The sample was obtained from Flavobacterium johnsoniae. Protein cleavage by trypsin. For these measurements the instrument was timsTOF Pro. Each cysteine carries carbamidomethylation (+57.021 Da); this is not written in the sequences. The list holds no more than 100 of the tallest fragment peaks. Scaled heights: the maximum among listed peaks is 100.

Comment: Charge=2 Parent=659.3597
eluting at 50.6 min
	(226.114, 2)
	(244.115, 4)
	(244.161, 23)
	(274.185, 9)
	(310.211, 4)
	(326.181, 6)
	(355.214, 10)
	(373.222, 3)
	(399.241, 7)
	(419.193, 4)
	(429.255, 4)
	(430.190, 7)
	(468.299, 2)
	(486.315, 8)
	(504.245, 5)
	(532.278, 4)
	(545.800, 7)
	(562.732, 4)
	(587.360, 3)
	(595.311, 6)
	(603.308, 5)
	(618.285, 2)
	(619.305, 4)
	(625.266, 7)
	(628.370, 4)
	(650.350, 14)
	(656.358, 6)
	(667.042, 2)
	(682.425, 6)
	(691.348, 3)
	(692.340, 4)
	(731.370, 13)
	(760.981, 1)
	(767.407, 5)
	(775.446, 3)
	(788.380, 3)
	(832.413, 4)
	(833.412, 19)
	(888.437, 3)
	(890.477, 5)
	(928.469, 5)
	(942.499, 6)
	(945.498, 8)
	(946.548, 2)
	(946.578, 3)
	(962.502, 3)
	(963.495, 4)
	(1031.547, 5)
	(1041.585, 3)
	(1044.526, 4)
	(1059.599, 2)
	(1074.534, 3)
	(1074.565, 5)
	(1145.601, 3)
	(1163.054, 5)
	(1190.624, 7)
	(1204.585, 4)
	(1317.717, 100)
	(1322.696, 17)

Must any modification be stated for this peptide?
The answer is no.

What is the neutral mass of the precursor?
It comes to 1316.705 Da, via (m/z − 1.00728) × 2.

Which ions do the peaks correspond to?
[(274.185, "y_2"), (504.245, "y_4"), (618.285, "y_5"), (731.370, "y_6"), (832.413, "y_7"), (945.498, "y_8"), (595.311, "y_10(2+)"), (373.222, "b_3"), (486.315, "b_4"), (587.360, "b_5"), (1044.526, "b_9"), (928.469, "y_8-NH3"), (355.214, "b_3-H2O"), (468.299, "b_4-H2O"), (682.425, "b_6-H2O"), (650.350, "p-H2O(2+)"), (1317.717, "p")]

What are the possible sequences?
KMILTLNDDVR 0.99

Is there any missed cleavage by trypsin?
1: after K1.

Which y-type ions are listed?
y2, y4, y5, y6, y7, y8 and y10.

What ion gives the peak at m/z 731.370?
The peak at m/z 731.370 is the ion y_6, which here means the last 6 residues (LNDDVR), charge 1+.